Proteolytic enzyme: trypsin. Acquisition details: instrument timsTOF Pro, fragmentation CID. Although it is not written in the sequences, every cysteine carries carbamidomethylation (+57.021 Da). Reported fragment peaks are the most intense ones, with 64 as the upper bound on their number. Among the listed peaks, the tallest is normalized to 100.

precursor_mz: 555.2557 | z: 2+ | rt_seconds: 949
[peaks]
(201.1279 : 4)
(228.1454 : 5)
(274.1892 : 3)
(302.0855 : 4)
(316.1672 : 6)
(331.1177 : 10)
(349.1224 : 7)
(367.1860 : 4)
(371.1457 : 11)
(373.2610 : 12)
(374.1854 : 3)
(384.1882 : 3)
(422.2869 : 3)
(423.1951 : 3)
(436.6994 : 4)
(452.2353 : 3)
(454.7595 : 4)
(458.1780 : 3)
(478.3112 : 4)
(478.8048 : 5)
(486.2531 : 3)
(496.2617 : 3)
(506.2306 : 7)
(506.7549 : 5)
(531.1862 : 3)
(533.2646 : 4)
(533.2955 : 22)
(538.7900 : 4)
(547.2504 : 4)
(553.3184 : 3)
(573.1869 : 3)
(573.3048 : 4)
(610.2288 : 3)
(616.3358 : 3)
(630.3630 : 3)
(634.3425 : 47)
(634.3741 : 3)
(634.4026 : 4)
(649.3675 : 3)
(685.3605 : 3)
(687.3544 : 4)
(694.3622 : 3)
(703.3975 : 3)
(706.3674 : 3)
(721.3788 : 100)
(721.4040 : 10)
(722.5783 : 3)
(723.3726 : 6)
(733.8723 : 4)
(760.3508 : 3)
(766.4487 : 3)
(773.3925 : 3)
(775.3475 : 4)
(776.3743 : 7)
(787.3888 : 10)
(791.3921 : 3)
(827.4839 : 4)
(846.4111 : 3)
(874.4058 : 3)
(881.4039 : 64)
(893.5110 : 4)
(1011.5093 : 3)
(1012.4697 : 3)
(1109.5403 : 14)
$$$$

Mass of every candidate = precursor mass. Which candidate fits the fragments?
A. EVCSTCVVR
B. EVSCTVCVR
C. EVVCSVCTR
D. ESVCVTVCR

A - EVCSTCVVR.

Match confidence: confident
Assigned peaks:
  201.1279 a2
  274.1892 y2
  349.1224 internal-CST
  371.1457 b3-H2O
  373.2610 y3
  458.1780 b4-H2O
  533.2955 y4
  616.3358 y5-H2O
  634.3425 y5
  721.3788 y6
  881.4039 y7